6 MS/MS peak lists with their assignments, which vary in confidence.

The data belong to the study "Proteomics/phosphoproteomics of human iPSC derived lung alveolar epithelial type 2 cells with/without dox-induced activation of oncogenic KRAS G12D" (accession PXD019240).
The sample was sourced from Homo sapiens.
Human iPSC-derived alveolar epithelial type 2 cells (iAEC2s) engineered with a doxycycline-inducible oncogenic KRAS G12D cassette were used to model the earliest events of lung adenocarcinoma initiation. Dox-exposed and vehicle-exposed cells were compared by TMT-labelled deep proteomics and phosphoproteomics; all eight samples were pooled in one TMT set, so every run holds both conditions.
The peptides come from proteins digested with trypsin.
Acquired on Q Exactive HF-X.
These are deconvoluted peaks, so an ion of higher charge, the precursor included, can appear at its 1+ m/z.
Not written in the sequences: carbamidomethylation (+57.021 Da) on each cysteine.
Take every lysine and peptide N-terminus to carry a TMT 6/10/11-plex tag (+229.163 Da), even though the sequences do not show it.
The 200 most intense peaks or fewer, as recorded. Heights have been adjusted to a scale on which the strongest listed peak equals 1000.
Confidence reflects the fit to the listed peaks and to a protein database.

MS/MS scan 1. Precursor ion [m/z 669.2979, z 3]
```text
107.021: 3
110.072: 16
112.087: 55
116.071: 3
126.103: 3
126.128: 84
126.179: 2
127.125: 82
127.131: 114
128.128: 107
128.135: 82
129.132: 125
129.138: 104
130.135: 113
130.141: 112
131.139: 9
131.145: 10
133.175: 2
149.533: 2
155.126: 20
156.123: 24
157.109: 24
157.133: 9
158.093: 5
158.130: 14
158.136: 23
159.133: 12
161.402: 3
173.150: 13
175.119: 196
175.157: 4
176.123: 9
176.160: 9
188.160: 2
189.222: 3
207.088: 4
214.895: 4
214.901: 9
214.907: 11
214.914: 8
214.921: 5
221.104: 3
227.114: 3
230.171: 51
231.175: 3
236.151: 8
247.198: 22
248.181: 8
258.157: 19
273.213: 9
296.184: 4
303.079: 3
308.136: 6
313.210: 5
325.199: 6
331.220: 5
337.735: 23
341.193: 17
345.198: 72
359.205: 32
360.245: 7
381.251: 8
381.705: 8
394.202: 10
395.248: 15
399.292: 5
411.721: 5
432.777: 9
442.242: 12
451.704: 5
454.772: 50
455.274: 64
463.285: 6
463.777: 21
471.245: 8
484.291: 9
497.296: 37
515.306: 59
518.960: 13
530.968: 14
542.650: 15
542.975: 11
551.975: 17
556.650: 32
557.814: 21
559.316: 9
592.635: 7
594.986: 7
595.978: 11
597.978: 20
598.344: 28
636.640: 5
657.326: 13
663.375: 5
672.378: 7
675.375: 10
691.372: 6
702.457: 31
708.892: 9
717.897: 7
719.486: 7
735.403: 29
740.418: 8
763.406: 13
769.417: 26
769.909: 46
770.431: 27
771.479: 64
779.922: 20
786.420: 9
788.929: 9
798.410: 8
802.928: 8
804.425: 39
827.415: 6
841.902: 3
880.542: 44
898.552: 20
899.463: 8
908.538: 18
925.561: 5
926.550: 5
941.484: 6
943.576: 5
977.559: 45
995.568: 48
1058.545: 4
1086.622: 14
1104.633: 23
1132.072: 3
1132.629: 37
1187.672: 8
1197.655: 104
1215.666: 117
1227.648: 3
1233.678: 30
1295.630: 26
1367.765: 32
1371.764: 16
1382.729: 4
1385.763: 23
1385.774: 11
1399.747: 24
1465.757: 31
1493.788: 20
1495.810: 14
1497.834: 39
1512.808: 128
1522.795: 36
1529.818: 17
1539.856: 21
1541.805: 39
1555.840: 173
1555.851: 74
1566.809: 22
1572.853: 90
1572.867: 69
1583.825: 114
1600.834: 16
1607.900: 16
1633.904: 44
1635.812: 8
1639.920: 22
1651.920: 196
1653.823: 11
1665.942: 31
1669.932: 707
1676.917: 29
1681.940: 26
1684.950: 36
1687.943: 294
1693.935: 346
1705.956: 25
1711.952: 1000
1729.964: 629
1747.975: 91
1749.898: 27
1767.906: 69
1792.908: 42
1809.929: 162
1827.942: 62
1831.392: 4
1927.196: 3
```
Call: no reliable match

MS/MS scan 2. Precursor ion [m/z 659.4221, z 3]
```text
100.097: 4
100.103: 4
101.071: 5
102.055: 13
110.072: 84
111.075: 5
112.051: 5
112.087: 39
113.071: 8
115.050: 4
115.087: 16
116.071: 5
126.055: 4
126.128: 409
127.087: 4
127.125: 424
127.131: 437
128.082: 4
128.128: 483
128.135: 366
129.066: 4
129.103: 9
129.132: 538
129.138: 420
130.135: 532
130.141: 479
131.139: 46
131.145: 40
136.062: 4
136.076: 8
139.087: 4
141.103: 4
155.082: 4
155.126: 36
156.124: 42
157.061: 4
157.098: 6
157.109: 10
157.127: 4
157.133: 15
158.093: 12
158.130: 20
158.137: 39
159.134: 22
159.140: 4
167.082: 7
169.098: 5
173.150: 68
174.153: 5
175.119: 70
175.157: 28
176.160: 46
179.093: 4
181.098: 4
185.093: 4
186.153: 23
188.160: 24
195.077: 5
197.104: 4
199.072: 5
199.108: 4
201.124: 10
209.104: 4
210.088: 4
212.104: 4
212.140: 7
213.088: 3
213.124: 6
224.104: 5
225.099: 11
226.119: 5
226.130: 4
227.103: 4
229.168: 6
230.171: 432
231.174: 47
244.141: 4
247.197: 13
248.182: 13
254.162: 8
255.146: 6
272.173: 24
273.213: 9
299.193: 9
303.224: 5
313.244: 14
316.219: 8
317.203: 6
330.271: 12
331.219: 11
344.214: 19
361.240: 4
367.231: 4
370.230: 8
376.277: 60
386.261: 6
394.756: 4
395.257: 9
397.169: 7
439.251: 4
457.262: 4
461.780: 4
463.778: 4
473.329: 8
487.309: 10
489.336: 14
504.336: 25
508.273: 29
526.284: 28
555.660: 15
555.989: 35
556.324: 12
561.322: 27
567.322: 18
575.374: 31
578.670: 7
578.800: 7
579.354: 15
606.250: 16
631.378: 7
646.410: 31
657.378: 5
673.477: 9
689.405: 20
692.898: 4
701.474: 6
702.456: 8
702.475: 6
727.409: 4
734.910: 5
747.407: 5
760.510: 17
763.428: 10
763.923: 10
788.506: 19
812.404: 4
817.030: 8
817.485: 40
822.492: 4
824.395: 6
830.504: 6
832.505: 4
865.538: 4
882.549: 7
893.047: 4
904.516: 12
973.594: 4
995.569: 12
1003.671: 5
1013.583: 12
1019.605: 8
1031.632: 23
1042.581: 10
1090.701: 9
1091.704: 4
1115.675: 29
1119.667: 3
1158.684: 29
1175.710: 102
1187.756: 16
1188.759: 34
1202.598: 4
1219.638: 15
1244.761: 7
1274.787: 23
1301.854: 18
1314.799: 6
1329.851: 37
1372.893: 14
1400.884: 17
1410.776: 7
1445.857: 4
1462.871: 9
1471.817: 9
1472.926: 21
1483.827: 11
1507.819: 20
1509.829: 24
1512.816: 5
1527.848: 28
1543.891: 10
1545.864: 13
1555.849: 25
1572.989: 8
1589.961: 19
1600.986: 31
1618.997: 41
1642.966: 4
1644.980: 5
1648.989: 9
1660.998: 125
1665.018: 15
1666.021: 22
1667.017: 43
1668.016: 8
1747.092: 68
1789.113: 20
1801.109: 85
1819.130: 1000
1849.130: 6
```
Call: NKSPSKAAQK picked at isotope +1
Estimated confidence: 0.90
Molecular formula: C76[13C]16H159N19[15N]4O23
Theoretical neutral mass: 1974.2397 Da
Bond coverage: 9 of 9
Taxon: Homo sapiens
Fragment ions: {"376.28": "y1", "504.34": "y2", "575.37": "y3", "646.41": "y4", "1003.67": "y5", "1090.70": "y6", "1187.76": "y7", "1274.79": "y8", "344.21": "b1", "701.47": "b2", "788.51": "b3", "394.76": "b3++", "1329.85": "b6", "1400.88": "b7", "487.31": "y2-NH3", "316.22": "a1", "673.48": "a2", "760.51": "a3", "1301.85": "a6", "1372.89": "a7", "101.07": "Q immonium", "230.17": "intact tag", "126.13": "reporter", "127.13": "reporter", "127.13": "reporter", "128.13": "reporter", "128.14": "reporter", "129.13": "reporter", "129.14": "reporter", "130.14": "reporter", "130.14": "reporter", "131.14": "reporter", "131.15": "reporter", "231.17": "intact tag iso1", "395.26": "b3++ iso1", "702.48": "b2 iso1", "1091.70": "y6 iso1", "1188.76": "y7 iso1"}

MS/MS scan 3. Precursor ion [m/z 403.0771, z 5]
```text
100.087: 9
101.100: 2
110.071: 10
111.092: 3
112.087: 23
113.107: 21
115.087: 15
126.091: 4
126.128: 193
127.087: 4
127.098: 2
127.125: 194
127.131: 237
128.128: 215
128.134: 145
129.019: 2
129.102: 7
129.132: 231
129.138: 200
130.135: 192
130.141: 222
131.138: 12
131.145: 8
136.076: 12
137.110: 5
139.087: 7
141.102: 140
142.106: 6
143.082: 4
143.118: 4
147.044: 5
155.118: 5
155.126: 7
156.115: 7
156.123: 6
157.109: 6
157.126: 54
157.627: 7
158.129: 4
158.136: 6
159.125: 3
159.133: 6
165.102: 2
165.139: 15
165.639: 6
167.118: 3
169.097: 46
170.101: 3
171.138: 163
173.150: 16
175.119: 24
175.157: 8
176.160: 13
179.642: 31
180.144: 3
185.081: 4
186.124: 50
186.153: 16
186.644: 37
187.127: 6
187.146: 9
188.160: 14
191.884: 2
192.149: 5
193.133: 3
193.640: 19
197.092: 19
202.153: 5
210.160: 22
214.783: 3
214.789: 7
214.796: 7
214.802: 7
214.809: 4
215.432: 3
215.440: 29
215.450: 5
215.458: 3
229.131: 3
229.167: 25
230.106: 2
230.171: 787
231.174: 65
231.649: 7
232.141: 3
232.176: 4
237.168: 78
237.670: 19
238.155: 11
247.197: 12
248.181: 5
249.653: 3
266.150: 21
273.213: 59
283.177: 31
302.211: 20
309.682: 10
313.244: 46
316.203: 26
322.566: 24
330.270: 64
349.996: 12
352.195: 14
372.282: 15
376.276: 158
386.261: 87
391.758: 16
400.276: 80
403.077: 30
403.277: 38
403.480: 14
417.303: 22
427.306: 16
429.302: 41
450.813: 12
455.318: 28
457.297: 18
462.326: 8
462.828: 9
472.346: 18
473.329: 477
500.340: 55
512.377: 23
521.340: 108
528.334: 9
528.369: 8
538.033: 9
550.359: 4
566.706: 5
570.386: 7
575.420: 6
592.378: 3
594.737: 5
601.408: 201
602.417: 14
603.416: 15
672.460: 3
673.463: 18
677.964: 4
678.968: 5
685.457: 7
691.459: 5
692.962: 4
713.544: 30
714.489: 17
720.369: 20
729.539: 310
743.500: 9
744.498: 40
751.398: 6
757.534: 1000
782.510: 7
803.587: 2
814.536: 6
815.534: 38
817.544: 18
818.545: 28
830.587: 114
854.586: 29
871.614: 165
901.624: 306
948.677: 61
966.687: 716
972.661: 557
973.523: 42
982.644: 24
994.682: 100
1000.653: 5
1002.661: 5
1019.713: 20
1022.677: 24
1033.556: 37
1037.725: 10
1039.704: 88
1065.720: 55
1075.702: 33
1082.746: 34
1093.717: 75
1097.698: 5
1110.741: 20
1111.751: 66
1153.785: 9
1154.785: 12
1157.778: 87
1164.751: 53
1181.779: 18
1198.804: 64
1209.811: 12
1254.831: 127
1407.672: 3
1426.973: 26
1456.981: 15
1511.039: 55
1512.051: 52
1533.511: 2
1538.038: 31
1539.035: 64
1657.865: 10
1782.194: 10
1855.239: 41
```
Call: not identified

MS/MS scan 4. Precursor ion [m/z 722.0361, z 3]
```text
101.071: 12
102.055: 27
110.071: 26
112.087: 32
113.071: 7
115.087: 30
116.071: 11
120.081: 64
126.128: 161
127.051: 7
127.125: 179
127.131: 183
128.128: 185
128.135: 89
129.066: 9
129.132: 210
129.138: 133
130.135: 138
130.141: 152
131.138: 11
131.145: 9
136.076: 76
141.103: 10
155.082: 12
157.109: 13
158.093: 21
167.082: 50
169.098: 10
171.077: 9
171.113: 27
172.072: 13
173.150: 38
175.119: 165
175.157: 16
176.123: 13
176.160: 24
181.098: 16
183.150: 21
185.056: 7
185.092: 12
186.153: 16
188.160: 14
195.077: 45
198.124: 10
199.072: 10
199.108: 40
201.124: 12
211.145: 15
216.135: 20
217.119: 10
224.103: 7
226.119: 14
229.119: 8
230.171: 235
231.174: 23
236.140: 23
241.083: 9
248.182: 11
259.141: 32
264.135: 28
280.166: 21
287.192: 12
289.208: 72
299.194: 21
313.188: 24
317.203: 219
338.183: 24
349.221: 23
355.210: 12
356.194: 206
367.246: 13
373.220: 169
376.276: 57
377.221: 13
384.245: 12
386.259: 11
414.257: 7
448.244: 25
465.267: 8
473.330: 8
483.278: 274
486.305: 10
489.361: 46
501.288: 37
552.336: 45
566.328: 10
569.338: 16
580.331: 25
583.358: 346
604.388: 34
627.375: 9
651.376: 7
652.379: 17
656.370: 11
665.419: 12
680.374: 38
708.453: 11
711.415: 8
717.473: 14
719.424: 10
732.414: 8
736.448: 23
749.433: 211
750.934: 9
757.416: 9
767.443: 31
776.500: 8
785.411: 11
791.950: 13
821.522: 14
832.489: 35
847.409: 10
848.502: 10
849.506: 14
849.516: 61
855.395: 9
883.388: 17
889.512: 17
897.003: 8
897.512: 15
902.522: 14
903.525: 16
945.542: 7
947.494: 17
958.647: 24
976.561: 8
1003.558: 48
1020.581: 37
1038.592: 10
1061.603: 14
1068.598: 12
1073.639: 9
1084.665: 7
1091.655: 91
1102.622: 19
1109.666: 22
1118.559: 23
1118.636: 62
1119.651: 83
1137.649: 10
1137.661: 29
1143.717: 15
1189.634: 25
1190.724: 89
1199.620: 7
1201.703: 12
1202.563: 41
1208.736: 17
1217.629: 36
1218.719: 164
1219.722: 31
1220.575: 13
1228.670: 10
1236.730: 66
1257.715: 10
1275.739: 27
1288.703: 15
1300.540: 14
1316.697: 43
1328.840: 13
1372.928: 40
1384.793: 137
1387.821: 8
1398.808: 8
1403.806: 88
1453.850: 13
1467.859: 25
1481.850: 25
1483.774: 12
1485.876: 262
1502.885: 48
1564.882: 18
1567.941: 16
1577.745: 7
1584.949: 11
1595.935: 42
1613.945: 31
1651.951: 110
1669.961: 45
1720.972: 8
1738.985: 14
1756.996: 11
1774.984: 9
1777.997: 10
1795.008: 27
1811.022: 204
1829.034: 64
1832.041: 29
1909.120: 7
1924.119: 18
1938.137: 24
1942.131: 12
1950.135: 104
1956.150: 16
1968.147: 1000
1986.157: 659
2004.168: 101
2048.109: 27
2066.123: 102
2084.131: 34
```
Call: SPS(ph)PLRGNVVPS(ph)PLPTR picked at isotope +1
Estimated confidence: 0.98
Molecular formula: C86[13C]4H154N25[15N]O31P2
Theoretical neutral mass: 2162.0853 Da
Bond coverage: 10 of 16
Taxon: Homo sapiens
Fragment ions: {"175.12": "y1", "373.22": "y3", "486.31": "y4", "583.36": "y5", "847.41": "y7", "317.20": "b1", "414.26": "b2", "947.49": "b6", "1118.56": "b8", "1217.63": "b9", "1316.70": "b10", "157.11": "y1-H2O", "158.09": "y1-NH3", "259.14": "y2-NH3", "355.21": "y3-H2O", "356.19": "y3-NH3", "566.33": "y5-NH3", "652.38": "y6-H3PO4", "749.43": "y7-H3PO4", "848.50": "y8-H3PO4", "1061.60": "y10-H3PO4", "1118.64": "y11-H3PO4", "1387.82": "y13-H3PO4", "483.28": "b3-H3PO4", "580.33": "b4-H3PO4", "849.52": "b6-H3PO4", "1020.58": "b8-H3PO4", "1119.65": "b9-H3PO4", "1199.62": "b9-H2O", "1218.72": "b10-H3PO4", "289.21": "a1", "386.26": "a2", "1189.63": "a9", "1288.70": "a10", "313.19": "int NVV", "367.25": "int PLR", "112.09": "R-NH3 immonium", "230.17": "intact tag", "126.13": "reporter", "127.13": "reporter", "127.13": "reporter", "128.13": "reporter", "128.14": "reporter", "129.13": "reporter", "129.14": "reporter", "130.14": "reporter", "130.14": "reporter", "131.14": "reporter", "131.15": "reporter", "176.12": "y1 iso1", "231.17": "intact tag iso1", "849.51": "y8-H3PO4 iso1", "1219.72": "b10-H3PO4 iso1"}

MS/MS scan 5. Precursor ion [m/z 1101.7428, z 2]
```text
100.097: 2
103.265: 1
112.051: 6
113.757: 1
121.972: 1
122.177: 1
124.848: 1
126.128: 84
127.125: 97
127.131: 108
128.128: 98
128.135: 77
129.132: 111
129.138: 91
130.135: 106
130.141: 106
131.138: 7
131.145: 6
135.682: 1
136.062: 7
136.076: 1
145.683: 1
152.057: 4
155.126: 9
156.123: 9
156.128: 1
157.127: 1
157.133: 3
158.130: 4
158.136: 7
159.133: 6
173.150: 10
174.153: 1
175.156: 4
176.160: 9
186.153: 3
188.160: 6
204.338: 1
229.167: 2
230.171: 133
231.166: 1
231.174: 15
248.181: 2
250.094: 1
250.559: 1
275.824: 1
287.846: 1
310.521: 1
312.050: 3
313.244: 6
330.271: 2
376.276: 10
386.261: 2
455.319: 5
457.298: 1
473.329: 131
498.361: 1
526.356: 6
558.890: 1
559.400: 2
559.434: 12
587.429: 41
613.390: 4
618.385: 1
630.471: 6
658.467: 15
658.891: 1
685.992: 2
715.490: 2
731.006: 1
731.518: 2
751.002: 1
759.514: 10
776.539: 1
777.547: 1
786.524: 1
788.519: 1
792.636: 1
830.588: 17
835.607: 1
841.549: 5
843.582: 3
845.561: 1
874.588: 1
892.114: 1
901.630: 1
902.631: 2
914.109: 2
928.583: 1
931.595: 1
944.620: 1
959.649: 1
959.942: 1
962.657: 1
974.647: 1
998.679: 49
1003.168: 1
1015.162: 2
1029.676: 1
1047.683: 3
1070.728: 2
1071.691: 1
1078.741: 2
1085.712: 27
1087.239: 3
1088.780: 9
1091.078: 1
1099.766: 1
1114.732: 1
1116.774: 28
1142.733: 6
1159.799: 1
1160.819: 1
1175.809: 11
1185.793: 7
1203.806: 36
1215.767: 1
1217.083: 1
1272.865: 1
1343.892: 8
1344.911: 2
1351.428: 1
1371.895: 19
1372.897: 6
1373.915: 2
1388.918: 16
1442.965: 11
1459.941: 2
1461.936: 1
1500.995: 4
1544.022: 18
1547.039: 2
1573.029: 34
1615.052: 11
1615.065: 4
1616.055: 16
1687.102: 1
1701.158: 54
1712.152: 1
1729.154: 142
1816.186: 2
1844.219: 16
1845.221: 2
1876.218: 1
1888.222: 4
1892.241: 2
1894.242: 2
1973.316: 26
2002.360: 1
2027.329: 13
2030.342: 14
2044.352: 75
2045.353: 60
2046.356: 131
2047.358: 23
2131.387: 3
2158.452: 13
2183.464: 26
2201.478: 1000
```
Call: KATKSPAKPK picked at isotope +1
Estimated confidence: 0.99
Molecular formula: C87[13C]20H186N19[15N]5O23
Theoretical neutral mass: 2200.4645 Da
Bond coverage: 9 of 9
Taxon: Homo sapiens
Fragment ions: {"376.28": "y1", "473.33": "y2", "830.59": "y3", "901.63": "y4", "998.68": "y5", "1085.71": "y6", "1442.97": "y7", "1544.02": "y8", "1615.05": "y9", "587.43": "b1", "658.47": "b2", "759.51": "b3", "1116.77": "b4", "1203.81": "b5", "1371.90": "b7", "1729.15": "b8", "455.32": "y2-H2O", "1185.79": "b5-H2O", "559.43": "a1", "630.47": "a2", "731.52": "a3", "1088.78": "a4", "1175.81": "a5", "1343.89": "a7", "1701.16": "a8", "2201.48": "precursor", "526.36": "int PAK", "613.39": "int KSPA", "230.17": "intact tag", "126.13": "reporter", "127.13": "reporter", "127.13": "reporter", "128.13": "reporter", "128.14": "reporter", "129.13": "reporter", "129.14": "reporter", "130.14": "reporter", "130.14": "reporter", "131.14": "reporter", "131.15": "reporter", "231.17": "intact tag iso1", "902.63": "y4 iso1", "1372.90": "b7 iso1", "1616.06": "y9 iso1"}

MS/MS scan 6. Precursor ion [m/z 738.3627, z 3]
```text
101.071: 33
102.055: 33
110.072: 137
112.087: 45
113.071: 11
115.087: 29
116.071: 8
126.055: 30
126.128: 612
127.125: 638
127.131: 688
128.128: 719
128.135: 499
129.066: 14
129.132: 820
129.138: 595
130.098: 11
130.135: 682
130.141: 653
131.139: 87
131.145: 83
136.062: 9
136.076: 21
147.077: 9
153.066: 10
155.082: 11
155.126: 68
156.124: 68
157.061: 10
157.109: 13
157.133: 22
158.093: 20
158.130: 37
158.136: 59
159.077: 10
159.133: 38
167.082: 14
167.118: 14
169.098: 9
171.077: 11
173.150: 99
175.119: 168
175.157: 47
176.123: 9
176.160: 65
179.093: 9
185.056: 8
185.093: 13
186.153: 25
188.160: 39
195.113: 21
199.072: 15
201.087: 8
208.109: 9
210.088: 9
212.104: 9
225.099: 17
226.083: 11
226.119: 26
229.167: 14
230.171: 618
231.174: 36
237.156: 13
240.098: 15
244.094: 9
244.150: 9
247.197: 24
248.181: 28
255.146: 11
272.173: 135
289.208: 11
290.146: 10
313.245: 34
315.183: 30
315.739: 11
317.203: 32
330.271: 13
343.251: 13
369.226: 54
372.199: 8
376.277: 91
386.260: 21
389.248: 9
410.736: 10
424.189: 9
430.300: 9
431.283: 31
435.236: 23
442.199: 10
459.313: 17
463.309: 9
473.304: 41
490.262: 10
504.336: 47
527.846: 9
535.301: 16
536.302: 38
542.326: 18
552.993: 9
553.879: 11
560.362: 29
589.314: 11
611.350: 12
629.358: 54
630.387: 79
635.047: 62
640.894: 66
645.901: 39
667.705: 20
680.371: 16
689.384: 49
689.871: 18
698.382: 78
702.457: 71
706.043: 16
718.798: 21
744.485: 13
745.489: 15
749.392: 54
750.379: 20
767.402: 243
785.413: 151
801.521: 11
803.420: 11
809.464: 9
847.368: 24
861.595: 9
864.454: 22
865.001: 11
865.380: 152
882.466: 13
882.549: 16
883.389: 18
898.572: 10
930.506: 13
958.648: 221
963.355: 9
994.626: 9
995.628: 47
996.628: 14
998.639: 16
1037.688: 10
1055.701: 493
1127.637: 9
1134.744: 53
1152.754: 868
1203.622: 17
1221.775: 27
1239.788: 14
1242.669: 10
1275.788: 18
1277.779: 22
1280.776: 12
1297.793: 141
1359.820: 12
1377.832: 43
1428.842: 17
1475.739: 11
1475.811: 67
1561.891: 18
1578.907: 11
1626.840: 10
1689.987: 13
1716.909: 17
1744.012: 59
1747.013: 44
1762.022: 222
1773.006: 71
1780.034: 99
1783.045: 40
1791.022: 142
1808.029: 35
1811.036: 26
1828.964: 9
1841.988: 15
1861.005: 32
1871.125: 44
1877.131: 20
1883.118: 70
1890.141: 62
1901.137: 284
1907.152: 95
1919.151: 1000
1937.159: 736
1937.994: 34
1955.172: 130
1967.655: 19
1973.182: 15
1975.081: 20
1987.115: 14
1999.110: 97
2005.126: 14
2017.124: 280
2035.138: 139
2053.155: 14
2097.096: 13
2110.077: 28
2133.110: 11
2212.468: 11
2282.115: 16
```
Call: SRS(ph)SS(ph)S(ph)PPPKQK
Estimated confidence: 0.75
Close rivals: SRSS(ph)S(ph)S(ph)PPPKQK - 0.20
The doubt is over which residue is modified.
Taxon: Homo sapiens
Fragment ions for the first candidate: {"376.28": "y1", "504.34": "y2", "861.60": "y3", "958.65": "y4", "1055.70": "y5", "1152.75": "y6", "317.20": "b1", "473.30": "b2", "237.16": "b2++", "1221.78": "y7-H3PO4", "1475.81": "y9-H3PO4", "542.33": "b3-H3PO4", "629.36": "b4-H3PO4", "315.18": "b4-H3PO4++", "963.36": "b6-H3PO4", "289.21": "a1", "101.07": "Q immonium", "112.09": "R-NH3 immonium", "230.17": "intact tag", "126.13": "reporter", "127.13": "reporter", "127.13": "reporter", "128.13": "reporter", "128.14": "reporter", "129.13": "reporter", "129.14": "reporter", "130.14": "reporter", "130.14": "reporter", "131.14": "reporter", "131.15": "reporter", "231.17": "intact tag iso1"}